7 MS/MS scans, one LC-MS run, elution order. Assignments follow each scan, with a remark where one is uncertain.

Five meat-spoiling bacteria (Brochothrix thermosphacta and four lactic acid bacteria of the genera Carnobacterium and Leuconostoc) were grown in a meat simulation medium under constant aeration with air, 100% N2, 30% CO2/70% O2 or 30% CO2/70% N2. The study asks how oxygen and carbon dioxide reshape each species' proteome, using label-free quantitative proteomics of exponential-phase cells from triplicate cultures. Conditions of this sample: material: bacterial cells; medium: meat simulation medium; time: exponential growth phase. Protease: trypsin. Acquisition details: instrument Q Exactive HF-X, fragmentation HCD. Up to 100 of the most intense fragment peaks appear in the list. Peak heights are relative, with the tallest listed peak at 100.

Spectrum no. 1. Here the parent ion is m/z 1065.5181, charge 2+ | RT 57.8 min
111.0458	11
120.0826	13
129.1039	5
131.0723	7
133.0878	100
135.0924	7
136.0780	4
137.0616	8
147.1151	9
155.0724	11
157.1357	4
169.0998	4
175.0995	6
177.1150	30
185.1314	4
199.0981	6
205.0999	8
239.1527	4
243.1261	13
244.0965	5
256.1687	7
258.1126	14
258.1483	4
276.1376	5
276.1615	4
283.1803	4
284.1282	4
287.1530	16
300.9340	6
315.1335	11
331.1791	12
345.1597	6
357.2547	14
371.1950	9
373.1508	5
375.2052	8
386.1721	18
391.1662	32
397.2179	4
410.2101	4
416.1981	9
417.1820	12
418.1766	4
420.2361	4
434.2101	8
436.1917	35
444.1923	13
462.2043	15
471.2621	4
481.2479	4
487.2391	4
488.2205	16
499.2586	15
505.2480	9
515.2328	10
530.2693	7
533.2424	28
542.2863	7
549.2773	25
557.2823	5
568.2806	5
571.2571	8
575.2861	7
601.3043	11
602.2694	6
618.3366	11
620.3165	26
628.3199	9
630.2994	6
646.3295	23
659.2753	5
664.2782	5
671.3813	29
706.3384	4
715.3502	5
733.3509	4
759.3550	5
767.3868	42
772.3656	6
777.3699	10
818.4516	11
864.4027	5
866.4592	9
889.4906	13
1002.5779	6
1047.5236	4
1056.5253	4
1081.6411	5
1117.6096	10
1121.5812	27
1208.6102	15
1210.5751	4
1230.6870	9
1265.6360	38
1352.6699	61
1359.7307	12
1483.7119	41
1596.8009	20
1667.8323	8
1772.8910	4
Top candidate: FGADAALMSGSGPTVFALC(+57.02)EK with an M+1 precursor
Match confidence: 0.99
Modifications: carbamidomethylation on C19 | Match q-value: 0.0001
What each peak is: 120.0826 is imm(F) | 129.1039 is y1-H2O | 147.1151 is y1 | 157.1357 is internal AL-CO | 185.1314 is internal AL | 205.0999 is b2 | 244.0965 is internal GAD | 256.1687 is internal AAL | 258.1126 is internal ADA | 258.1483 is y2-H2O | 276.1376 is b3 | 276.1615 is y2 | 315.1335 is internal GADA | 371.1950 is internal DAAL | 391.1662 is b4 | 418.1766 is y3-H2O | 434.2101 is a5 | 436.1917 is y3 | 444.1923 is b5-H2O | 462.2043 is b5 | 505.2480 is a6 | 515.2328 is b6-H2O | 533.2424 is b6 | 549.2773 is y4 | 618.3366 is a7 | 620.3165 is y5 | 628.3199 is b7-H2O | 646.3295 is b7 | 733.3509 is y14-H2O++ | 759.3550 is b8-H2O | 767.3868 is y6 | 777.3699 is b8 | 864.4027 is b9 | 866.4592 is y7 | 1047.5236 is y9-NH3 | 1121.5812 is y10 | 1208.6102 is y11 | 1265.6360 is y12 | 1352.6699 is y13 | 1483.7119 is y14 | 1596.8009 is y15 | 1667.8323 is y16

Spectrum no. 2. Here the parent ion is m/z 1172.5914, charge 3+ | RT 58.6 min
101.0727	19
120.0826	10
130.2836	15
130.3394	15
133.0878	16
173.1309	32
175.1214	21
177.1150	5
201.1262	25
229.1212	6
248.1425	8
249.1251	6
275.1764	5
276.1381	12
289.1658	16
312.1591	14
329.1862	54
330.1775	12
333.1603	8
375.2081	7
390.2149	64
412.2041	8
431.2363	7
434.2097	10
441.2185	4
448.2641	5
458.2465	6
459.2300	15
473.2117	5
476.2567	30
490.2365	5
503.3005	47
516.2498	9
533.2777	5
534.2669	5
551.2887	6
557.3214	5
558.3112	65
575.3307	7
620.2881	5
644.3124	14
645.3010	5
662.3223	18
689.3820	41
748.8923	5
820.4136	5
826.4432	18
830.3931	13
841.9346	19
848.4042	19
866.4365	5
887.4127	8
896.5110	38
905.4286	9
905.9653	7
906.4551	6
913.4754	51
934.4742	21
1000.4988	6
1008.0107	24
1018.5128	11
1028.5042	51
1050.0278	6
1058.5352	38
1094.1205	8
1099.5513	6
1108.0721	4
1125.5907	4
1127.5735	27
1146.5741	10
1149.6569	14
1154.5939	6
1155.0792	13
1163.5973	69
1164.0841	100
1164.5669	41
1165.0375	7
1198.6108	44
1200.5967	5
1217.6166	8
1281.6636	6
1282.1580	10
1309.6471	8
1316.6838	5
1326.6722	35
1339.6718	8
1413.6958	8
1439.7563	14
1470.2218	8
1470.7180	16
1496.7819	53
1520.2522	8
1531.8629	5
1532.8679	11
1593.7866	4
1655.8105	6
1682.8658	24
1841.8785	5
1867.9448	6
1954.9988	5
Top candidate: SIQFVDFDGQQYQ(+0.98)LISDEHNPGVPAGIPWQK with an M+1 precursor
Match confidence: 0.45
Also possible: SIQFVDFDGQ(+0.98)QYQLISDEHNPGVPAGIPWQK with an M+1 precursor (0.15); SIQFVDFDGQQ(+0.98)YQLISDEHNPGVPAGIPWQK with an M+1 precursor (0.15); SIQFVDFDGQQYQLISDEHN(+0.98)PGVPAGIPWQK with an M+1 precursor (0.10); other (0.15)
What each peak is, taking the likeliest candidate: 101.0727 is imm(Q) | 120.0826 is imm(F) | 173.1309 is a2 | 201.1262 is b2 | 275.1764 is y2 | 312.1591 is b3-NH3 | 329.1862 is b3 | 375.2081 is internal QFV | 412.2041 is internal PWQ | 448.2641 is a4 | 458.2465 is b4-H2O | 459.2300 is b4-NH3 | 476.2567 is b4 | 490.2365 is internal QFVD | 534.2669 is internal QYQ(+0.98)L | 557.3214 is b5-H2O | 558.3112 is y4 | 575.3307 is y11++ | 866.4365 is y16++ | 896.5110 is y8 | 1125.5907 is y20++ | 1149.6569 is y11 | 1282.1580 is y23++ | 1339.6718 is y24++ | 1470.2218 is b27-H2O++ | 1470.7180 is y26++ | 1520.2522 is y27++ | 1593.7866 is y28++

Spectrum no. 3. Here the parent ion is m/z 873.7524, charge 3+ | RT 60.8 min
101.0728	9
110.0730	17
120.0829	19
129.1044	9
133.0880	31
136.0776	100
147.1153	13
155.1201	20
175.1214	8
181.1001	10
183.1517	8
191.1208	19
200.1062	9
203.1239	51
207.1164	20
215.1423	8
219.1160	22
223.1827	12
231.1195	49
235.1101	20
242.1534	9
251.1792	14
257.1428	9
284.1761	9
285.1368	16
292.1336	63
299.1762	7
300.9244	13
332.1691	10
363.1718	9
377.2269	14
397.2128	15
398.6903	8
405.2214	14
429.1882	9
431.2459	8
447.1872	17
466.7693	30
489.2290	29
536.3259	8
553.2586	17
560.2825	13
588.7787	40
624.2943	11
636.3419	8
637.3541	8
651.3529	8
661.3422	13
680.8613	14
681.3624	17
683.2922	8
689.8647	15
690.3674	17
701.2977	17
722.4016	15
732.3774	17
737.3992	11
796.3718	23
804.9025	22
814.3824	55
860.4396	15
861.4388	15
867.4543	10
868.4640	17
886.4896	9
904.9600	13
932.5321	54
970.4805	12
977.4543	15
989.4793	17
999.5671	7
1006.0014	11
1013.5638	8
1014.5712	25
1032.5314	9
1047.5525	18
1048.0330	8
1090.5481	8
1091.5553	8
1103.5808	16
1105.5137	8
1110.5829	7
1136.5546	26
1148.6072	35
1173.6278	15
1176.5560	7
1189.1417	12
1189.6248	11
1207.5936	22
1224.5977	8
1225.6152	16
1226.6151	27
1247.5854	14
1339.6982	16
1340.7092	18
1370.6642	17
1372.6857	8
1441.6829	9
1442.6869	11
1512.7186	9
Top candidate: HFDEATIYQAAYAFEQATEFHK with an M+2 precursor
Match confidence: 0.99
Modifications: none | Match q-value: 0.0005
What each peak is: 101.0728 is imm(Q) | 110.0730 is imm(H) | 120.0829 is imm(F) | 129.1044 is y1-H2O | 136.0776 is imm(Y) | 147.1153 is y1 | 257.1428 is a2 | 284.1761 is y2 | 285.1368 is b2 | 363.1718 is internal YQA | 398.6903 is b7-H2O++ | 405.2214 is internal IYQ | 431.2459 is y3 | 489.2290 is b8++ | 553.2586 is b9++ | 560.2825 is y4 | 588.7787 is b10++ | 624.2943 is b11++ | 661.3422 is y5 | 683.2922 is b6-H2O | 701.2977 is b6 | 732.3774 is y6 | 796.3718 is b7-H2O | 814.3824 is b7 | 860.4396 is y7 | 861.4388 is y7 isotope | 977.4543 is b8 | 989.4793 is y8 | 1105.5137 is b9 | 1136.5546 is y9 | 1176.5560 is b10 | 1207.5936 is y10 | 1247.5854 is b11 | 1370.6642 is y11 | 1441.6829 is y12 | 1442.6869 is y12 isotope | 1512.7186 is y13

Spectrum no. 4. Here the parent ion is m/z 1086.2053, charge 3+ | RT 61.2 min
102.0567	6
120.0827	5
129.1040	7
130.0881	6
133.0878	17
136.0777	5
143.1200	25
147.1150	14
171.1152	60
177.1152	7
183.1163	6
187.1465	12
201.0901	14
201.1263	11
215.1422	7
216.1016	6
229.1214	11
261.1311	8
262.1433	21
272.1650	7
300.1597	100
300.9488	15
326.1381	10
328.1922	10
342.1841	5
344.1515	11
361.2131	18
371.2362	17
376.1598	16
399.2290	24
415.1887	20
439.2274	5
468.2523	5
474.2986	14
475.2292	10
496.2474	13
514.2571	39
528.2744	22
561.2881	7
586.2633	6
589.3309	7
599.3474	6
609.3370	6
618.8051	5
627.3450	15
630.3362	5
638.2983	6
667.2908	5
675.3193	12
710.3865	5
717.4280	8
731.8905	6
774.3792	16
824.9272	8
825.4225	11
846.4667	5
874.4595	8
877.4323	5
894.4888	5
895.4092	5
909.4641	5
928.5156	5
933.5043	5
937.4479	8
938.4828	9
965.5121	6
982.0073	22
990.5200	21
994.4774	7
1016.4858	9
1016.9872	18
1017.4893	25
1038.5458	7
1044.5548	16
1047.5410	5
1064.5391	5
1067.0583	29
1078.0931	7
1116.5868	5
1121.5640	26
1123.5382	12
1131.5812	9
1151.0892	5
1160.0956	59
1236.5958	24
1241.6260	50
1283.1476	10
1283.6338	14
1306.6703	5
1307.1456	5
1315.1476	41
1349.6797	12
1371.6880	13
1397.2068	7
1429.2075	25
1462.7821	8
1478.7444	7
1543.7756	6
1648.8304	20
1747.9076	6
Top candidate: VAEVDIM(+15.99)YGEGISQVGELLDMGSEKDIVDK with an M+1 precursor
Match confidence: 0.99
Modifications: oxidation on M7 | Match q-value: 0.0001
What each peak is: 102.0567 is imm(E) | 129.1040 is y1-H2O | 130.0881 is y1-NH3 | 136.0777 is imm(Y) | 143.1200 is a2 | 147.1150 is y1 | 171.1152 is b2 | 183.1163 is internal IS-H2O | 201.0901 is internal AE | 201.1263 is internal IS | 216.1016 is internal SQ | 229.1214 is internal EV | 261.1311 is internal IM(+15.99) | 262.1433 is y2 | 272.1650 is a3 | 300.1597 is b3 | 326.1381 is internal EVD-H2O | 328.1922 is internal VDI | 344.1515 is internal EVD | 361.2131 is y3 | 371.2362 is a4 | 376.1598 is internal DIM(+15.99) | 399.2290 is b4 | 415.1887 is internal AEVD | 474.2986 is y4 | 475.2292 is internal VDIM(+15.99) | 496.2474 is b5-H2O | 514.2571 is b5 | 561.2881 is y10++ | 589.3309 is y5 | 599.3474 is a6 | 609.3370 is b6-H2O | 618.8051 is y11++ | 627.3450 is b6 | 710.3865 is b7-CH4SO | 717.4280 is y6 | 731.8905 is y13++ | 774.3792 is b7 | 824.9272 is y15++ | 825.4225 is y15++ isotope | 846.4667 is y7 | 874.4595 is y16++ | 933.5043 is y8 | 937.4479 is b8 | 938.4828 is y17++ | 982.0073 is y18++ | 990.5200 is y9 | 994.4774 is b9 | 1038.5458 is y19++ | 1064.5391 is precursor-CH4SO+++ | 1067.0583 is y20++ | 1121.5640 is y10 | 1131.5812 is y21++ | 1151.0892 is y22-H2O++ | 1160.0956 is y22++ | 1236.5958 is y11 | 1241.6260 is y23++ | 1283.1476 is y24-CH4SO++ | 1315.1476 is y24++ | 1349.6797 is y12 | 1371.6880 is y25++ | 1397.2068 is y26-CH4SO++ | 1429.2075 is y26++ | 1462.7821 is y13 | 1478.7444 is y27++ | 1648.8304 is y15 | 1747.9076 is y16

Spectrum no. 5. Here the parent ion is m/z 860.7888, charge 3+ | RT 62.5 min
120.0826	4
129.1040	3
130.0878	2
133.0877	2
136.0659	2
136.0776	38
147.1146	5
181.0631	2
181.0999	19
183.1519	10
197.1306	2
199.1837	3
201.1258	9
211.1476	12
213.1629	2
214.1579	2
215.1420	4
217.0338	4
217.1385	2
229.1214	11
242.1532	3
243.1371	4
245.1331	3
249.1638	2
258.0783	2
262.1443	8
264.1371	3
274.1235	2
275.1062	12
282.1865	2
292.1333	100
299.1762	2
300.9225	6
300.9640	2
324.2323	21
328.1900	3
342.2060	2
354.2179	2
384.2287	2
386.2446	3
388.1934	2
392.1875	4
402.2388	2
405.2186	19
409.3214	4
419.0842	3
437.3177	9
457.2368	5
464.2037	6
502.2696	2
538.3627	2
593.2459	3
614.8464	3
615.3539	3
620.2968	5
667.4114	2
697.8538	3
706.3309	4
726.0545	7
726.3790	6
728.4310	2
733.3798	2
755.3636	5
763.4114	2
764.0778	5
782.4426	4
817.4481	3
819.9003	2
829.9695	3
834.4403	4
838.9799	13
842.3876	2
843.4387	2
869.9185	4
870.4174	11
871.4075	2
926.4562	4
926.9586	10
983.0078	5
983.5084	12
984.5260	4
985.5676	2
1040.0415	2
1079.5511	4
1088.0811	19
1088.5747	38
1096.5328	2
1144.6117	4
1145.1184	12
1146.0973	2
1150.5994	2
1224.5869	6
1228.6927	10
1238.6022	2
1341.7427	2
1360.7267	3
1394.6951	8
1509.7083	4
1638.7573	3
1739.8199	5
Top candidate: YQLPILITEN(+0.98)GLGAFDKLESDDK
Match confidence: 0.99
Modifications: deamidation on N10 | Precursor error: +17.0 ppm | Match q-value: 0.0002
What each peak is: 120.0826 is imm(F) | 129.1040 is y1-H2O | 130.0878 is y1-NH3 | 136.0776 is imm(Y) | 147.1146 is y1 | 183.1519 is internal LP-CO | 197.1306 is internal IT-H2O | 211.1476 is internal LP | 214.1579 is internal QL-CO | 215.1420 is internal IT | 242.1532 is internal QL | 243.1371 is internal LE | 262.1443 is y2 | 264.1371 is a2 | 274.1235 is b2-H2O | 275.1062 is b2-NH3 | 292.1333 is b2 | 299.1762 is internal GLGA | 324.2323 is internal LPI | 388.1934 is b3-NH3 | 405.2186 is b3 | 437.3177 is internal LPIL | 464.2037 is y4 | 502.2696 is b4 | 538.3627 is internal PILIT | 593.2459 is y5 | 615.3539 is b5 | 667.4114 is internal PILITE | 697.8538 is y13++ | 706.3309 is y6 | 728.4310 is b6 | 755.3636 is y14++ | 819.9003 is y15++ | 834.4403 is y7 | 870.4174 is y16++ | 926.9586 is y17++ | 983.5084 is y18++ | 1040.0415 is y19++ | 1079.5511 is y20-H2O++ | 1088.5747 is y20++ | 1096.5328 is y9 | 1145.1184 is y21++ | 1224.5869 is y11 | 1394.6951 is y13 | 1509.7083 is y14 | 1638.7573 is y15 | 1739.8199 is y16

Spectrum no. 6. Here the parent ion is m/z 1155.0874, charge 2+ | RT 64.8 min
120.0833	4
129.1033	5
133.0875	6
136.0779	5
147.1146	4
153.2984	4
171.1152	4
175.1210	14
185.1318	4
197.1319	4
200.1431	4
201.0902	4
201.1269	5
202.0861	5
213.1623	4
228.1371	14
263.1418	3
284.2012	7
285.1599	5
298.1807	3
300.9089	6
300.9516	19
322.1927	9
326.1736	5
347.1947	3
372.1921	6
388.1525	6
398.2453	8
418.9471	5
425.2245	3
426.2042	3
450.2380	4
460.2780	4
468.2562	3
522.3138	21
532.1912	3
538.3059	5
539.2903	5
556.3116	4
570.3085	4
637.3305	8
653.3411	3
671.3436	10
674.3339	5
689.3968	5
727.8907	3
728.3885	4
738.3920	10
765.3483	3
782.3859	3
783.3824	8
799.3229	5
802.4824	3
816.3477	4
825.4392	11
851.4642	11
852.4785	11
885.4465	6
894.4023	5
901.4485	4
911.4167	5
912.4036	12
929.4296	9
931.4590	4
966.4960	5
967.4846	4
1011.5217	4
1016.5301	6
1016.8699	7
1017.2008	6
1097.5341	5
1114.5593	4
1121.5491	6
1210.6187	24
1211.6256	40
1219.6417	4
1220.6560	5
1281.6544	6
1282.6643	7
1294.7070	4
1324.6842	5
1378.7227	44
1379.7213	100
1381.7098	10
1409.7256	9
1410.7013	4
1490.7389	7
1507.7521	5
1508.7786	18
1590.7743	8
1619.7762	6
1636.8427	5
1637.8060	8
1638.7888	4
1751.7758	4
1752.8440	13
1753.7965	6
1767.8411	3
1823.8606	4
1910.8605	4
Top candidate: LGLNSADEEPAPFDLTDSLFR with an M+2 precursor
Match confidence: 0.99
Modifications: none | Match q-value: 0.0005
What each peak is: 120.0833 is imm(F) | 171.1152 is b2 | 175.1210 is y1 | 284.2012 is b3 | 285.1599 is internal GLN | 322.1927 is y2 | 372.1921 is internal GLNS | 388.1525 is internal NSAD | 398.2453 is b4 | 468.2562 is b5-NH3 | 522.3138 is y4 | 538.3059 is b6-H2O | 539.2903 is b6-NH3 | 556.3116 is b6 | 637.3305 is y5 | 653.3411 is b7-H2O | 671.3436 is b7 | 738.3920 is y6 | 782.3859 is b8-H2O | 783.3824 is b8-H2O isotope | 851.4642 is y7 | 911.4167 is b9-H2O | 912.4036 is b9-NH3 | 929.4296 is b9 | 966.4960 is y8 | 1097.5341 is y20++ | 1210.6187 is y10 | 1211.6256 is y10 isotope | 1281.6544 is y11 | 1282.6643 is y11 isotope | 1378.7227 is y12 | 1379.7213 is y12 isotope | 1490.7389 is y13-NH3 | 1507.7521 is y13 | 1619.7762 is y14-NH3 | 1767.8411 is b17-H2O

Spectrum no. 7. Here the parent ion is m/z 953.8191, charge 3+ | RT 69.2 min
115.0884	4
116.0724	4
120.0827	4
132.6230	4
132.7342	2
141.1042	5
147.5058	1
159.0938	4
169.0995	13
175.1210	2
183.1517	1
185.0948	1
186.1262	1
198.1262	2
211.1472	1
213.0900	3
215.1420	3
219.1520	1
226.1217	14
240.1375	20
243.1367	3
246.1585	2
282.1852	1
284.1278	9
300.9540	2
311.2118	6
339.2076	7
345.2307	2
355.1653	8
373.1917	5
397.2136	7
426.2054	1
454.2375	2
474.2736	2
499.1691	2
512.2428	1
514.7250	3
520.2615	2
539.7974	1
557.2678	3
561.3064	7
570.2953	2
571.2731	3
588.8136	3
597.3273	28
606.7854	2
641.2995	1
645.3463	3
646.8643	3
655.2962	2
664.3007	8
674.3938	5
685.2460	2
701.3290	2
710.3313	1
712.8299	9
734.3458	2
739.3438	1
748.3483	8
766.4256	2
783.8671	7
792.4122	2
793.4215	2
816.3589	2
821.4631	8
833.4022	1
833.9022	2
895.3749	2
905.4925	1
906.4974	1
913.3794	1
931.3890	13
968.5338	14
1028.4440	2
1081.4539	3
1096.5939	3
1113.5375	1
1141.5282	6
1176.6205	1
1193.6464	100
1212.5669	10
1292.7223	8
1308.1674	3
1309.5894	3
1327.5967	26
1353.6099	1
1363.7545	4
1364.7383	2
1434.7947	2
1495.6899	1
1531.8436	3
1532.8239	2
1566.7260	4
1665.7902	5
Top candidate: FVWHMDDPLADPAAVPQFFLSEVAR with an M+1 precursor
Match confidence: 0.99
Modifications: none | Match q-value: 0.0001
What each peak is: 120.0827 is imm(F) | 141.1042 is internal PA-CO | 159.0938 is imm(W) | 169.0995 is internal PA | 175.1210 is y1 | 183.1517 is internal PL-CO | 185.0948 is internal DP-CO | 198.1262 is internal PQ-CO | 211.1472 is internal PL | 213.0900 is internal DP | 219.1520 is a2 | 226.1217 is internal PQ | 240.1375 is internal PAA | 246.1585 is y2 | 282.1852 is internal PLA | 284.1278 is internal ADP | 339.2076 is internal PAAV | 345.2307 is y3 | 355.1653 is internal ADPA | 373.1917 is internal PQF | 397.2136 is internal DPLA | 474.2736 is y4 | 499.1691 is internal HMDD | 514.7250 is b8++ | 520.2615 is internal PQFF | 539.7974 is y9-H2O++ | 561.3064 is y5 | 570.2953 is b4 | 571.2731 is b9++ | 588.8136 is y10-NH3++ | 597.3273 is y10++ | 606.7854 is b10++ | 646.8643 is y11++ | 655.2962 is b11-H2O++ | 664.3007 is b11++ | 674.3938 is y6 | 701.3290 is b5 | 712.8299 is b12++ | 739.3438 is b13-H2O++ | 748.3483 is b13++ | 766.4256 is y14++ | 783.8671 is b14++ | 816.3589 is b6 | 821.4631 is y7 | 833.4022 is b15++ | 833.9022 is b15++ isotope | 913.3794 is b7-H2O | 931.3890 is b7 | 968.5338 is y8 | 1028.4440 is b8 | 1096.5939 is y9 | 1113.5375 is a9 | 1141.5282 is b9 | 1176.6205 is y10-NH3 | 1193.6464 is y10 | 1212.5669 is b10 | 1292.7223 is y11 | 1309.5894 is b11-H2O | 1327.5967 is b11 | 1363.7545 is y12 | 1434.7947 is y13 | 1495.6899 is b13 | 1531.8436 is y14 | 1566.7260 is b14 | 1665.7902 is b15